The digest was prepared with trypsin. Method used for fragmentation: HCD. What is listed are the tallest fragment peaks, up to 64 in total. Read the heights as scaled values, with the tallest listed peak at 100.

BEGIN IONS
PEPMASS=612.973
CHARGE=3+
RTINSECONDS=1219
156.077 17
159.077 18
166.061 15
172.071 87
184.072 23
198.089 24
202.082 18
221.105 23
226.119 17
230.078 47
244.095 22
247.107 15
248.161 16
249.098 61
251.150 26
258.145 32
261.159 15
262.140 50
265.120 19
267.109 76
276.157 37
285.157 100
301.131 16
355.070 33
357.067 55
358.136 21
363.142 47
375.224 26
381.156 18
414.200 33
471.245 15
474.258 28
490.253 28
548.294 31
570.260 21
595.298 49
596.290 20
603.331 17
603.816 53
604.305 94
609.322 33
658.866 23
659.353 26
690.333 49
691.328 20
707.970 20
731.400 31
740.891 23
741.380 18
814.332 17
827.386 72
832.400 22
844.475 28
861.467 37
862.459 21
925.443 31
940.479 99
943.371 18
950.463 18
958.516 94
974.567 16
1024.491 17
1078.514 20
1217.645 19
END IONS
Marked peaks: 861.47 (y7) | 974.57 (y8 +I) | 1217.65 (y10 +NE) | 609.32 (y10(2+)) | 658.87 (y11(2+) +V) | 230.08 (b2 +ND) | 358.14 (b3 +Q) | 202.08 (a2)
Best match: NDQYVNEIHNNHLVK (high, 90%)
Molecular formula: C79H121N25O26
Calculated monoisotopic mass: 1835.8915 Da
Explained intensity: 10%
Backbone bonds with an ion: 6 of 14
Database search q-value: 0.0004
Stretches of unproven order: N1-D2, N6-E7, H9-K15
Likely co-fragmented peptide: EHNLQIDVEK (2+, m/z 612.81): 267.11 (b2) | 276.16 (y2) | 375.22 (y3) | 381.16 (b3) | 490.25 (y4) | 731.40 (y6) | 844.48 (y7) | 1078.51 (b9)